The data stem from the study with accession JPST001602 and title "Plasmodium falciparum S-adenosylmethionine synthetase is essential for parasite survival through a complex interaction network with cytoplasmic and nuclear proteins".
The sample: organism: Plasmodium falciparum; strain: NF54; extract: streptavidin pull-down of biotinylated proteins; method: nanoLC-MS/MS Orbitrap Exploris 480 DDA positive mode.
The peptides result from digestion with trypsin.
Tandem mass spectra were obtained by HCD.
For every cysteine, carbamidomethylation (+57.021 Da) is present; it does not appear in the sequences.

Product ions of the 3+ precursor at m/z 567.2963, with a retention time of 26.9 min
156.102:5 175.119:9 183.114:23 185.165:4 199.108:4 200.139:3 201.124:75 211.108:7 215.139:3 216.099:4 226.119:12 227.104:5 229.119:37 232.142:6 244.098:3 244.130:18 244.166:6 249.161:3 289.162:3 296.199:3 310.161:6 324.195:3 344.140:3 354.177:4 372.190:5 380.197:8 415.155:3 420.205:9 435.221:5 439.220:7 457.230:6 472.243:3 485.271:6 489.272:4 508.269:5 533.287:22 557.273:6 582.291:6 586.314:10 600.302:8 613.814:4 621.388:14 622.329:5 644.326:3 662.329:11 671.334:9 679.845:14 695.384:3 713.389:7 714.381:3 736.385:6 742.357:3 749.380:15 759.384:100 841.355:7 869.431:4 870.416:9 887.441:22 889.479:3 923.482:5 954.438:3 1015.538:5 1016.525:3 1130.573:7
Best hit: EVIDIDKQPELMNR
Confidence: almost certain
Formula: C72H122N20O25S
Theoretical neutral mass: 1698.8611 Da
Precursor mass error: +3.5 ppm
Explained intensity: 74%
Bonds covered: 12 of 13
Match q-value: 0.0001
Precursor neutral mass: 1698.867 Da
What each peak is:
156.102 5 none
175.119 9 y1
183.114 23 none
185.165 4 none
199.108 4 int. PE-CO
200.139 3 none
201.124 75 a2
211.108 7 b2-H2O
215.139 3 none
216.099 4 none
226.119 12 int. QP
227.104 5 int. PE
229.119 37 b2
232.142 6 none
244.098 3 none
244.130 18 int. DK
244.166 6 none
249.161 3 none
289.162 3 y2
296.199 3 none
310.161 6 none
324.195 3 b3-H2O
344.140 3 none
354.177 4 none
372.190 5 int. DKQ
380.197 8 y6^2
415.155 3 none
420.205 9 y3
435.221 5 y7-H2O^2
439.220 7 b4-H2O
457.230 6 b4
472.243 3 int. DIDK
485.271 6 int. IDKQ
489.272 4 none
508.269 5 y8^2
533.287 22 y4
557.273 6 y9-NH3^2
582.291 6 none
586.314 10 none
600.302 8 none
613.814 4 y10-NH3^2
621.388 14 none
622.329 5 y10^2
644.326 3 y5-H2O
662.329 11 y5
671.334 9 y11-NH3^2
679.845 14 y11^2
695.384 3 none
713.389 7 none
714.381 3 none
736.385 6 y12^2
742.357 3 y6-NH3
749.380 15 none
759.384 100 y6
841.355 7 none
869.431 4 y7-H2O
870.416 9 y7-NH3
887.441 22 y7
889.479 3 none
923.482 5 b8-H2O
954.438 3 none
1015.538 5 y8
1016.525 3 none
1130.573 7 y9